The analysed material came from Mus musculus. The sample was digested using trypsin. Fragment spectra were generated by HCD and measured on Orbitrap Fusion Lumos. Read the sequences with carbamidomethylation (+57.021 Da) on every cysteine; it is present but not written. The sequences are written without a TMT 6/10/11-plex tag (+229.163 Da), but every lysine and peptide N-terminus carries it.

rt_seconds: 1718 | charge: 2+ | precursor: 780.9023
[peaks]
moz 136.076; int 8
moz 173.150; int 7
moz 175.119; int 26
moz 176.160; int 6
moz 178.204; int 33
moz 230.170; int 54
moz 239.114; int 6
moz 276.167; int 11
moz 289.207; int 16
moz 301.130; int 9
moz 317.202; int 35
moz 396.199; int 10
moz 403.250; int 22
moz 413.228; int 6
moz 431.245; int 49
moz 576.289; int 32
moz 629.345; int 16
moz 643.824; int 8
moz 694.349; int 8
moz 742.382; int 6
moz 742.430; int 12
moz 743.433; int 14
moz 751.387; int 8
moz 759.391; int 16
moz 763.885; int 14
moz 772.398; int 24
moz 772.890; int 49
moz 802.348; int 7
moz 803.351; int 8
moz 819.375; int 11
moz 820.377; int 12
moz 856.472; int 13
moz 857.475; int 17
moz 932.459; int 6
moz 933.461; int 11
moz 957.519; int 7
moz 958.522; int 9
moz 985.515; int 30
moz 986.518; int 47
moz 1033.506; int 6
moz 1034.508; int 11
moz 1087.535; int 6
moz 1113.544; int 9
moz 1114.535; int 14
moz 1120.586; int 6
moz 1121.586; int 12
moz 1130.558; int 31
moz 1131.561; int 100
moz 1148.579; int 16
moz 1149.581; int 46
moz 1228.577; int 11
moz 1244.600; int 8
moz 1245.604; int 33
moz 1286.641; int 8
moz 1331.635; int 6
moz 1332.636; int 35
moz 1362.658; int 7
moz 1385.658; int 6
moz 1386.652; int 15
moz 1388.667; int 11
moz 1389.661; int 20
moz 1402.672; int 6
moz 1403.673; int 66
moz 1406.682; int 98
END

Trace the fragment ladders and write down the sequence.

The precursor is at m/z 780.9023, its charge is 2+, and its neutral mass is 1559.790 Da.

From a start of water plus a proton (19.018), the y ions read from the C-terminal end:
y1 175.119: +156.101 = R
y2 276.167: +101.048 = T
y3 413.228: +137.061 = H
y4 576.289: +163.061 = Y
y6 819.375: +243.086 = a gap, perhaps D + Q, or E + N, or G + W
y7 932.459: +113.084 = L/I
y8 1033.506: +101.047 = T
y9 1130.558: +97.052 = P
y10 1244.600: +114.042 = N
Beyond the last y ion, up to the whole peptide (MH+): 316.20 = S with the terminal +229.16

Stepping through the b ions from the N-terminus, beginning from a proton (1.007):
b1 317.202: +316.195 = S with the terminal +229.16
b2 431.245: +114.043 = N
b4 629.345: +198.100 = a gap, perhaps P + T
b5 742.430: +113.085 = L/I
b6 856.472: +114.042 = N
b7 985.515: +129.043 = E
b8 1148.579: +163.064 = Y
Mass difference, last b ion to MH+ minus H2O: 394.21 = a stretch of undetermined residues

The peptide that matches is SNPTLNEYHTR, with a calculated mass of 1559.790 Da. Telling L from I takes more than these masses.

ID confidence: 99%
Interpreted peaks: 136.076 is immonium Y, 175.119 is y1+, 230.170 is tag ion, 276.167 is y2+, 289.207 is a1+, 317.202 is b1+, 396.199 is y3-NH3+, 403.250 is a2+, 413.228 is y3+, 431.245 is b2+, 576.289 is y4+, 629.345 is b4+, 742.430 is b5+, 802.348 is y6-NH3+, 819.375 is y6+, 856.472 is b6+, 932.459 is y7+, 957.519 is a7+, 985.515 is b7+, 1033.506 is y8+, 1120.586 is a8+, 1130.558 is y9+, 1131.561 is b8-NH3+, 1148.579 is b8+, 1244.600 is y10+